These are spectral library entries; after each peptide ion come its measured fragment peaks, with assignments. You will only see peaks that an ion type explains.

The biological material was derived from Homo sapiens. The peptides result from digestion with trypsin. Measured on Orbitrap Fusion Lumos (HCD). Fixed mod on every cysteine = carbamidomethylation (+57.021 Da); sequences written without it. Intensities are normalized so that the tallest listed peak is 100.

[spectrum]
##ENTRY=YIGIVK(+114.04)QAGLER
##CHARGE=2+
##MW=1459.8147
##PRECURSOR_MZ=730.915
Product m/z	Relative intensity	label
136.075	21.97	imm(Y)
175.119	10.14	y_1
249.160	55.03	a_2
277.154	19.69	b_2
334.176	41.38	b_3
419.266	21.30	a_4
447.263	9.99	b_4
458.252	6.35	y_7(2+)
474.268	21.41	y_4
507.790	22.19	y_8(2+)
545.306	21.78	y_5
564.330	9.25	y_9(2+)
592.844	23.14	y_10(2+)
649.386	11.94	y_11(2+)
656.336	5.56	y_6-17
673.364	38.45	y_6
915.500	68.46	y_7
1014.569	84.03	y_8
1127.644	10.64	y_9
1184.676	100.00	y_10
Chance of being right: 0.99